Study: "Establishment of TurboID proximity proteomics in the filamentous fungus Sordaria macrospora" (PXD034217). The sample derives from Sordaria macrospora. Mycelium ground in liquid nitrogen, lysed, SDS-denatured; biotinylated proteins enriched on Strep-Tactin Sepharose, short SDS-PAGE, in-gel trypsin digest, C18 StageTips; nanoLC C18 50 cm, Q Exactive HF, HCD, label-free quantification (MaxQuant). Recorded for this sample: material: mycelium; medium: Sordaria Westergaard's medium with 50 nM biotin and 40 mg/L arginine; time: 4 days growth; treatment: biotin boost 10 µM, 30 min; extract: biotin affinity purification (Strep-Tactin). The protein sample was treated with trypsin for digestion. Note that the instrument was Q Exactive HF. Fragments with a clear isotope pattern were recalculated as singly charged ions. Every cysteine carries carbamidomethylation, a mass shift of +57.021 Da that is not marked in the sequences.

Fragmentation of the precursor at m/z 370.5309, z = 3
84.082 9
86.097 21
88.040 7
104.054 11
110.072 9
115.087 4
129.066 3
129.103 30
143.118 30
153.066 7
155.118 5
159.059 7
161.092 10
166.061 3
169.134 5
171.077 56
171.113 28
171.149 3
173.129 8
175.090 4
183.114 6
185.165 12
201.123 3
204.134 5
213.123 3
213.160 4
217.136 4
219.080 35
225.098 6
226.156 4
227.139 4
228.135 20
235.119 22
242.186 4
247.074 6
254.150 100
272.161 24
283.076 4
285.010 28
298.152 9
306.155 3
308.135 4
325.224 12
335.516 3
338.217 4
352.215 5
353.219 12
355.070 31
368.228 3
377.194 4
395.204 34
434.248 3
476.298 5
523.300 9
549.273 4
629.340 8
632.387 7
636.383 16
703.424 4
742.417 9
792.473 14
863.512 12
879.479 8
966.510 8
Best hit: DMAGVLKPHAA
Assignment confidence: very high, 99%
Runners-up: nothing close
Modifications: none
Chemical formula: C48H80N14O14S
Theoretical neutral mass: 1108.5699 Da
Explained intensity: 31%
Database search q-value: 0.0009
Organism: Sordaria macrospora
Measured neutral mass: 1108.571 Da
Order not fixed by the main ion series: D1-M2
Explained peaks:
219.080	a2
395.204	y4
86.097	imm L/I
228.135	internal-AGV
636.383	y6
792.473	y8
863.512	y9
104.054	imm M
161.092	y2
110.072	imm H
523.300	y5
84.082	imm K-NH3
298.152	y3
88.040	a1
247.074	b2
476.298	internal-LKPH
377.194	y4-H2O
306.155	internal-PHA
434.248	internal-KPHA
368.228	y7²⁺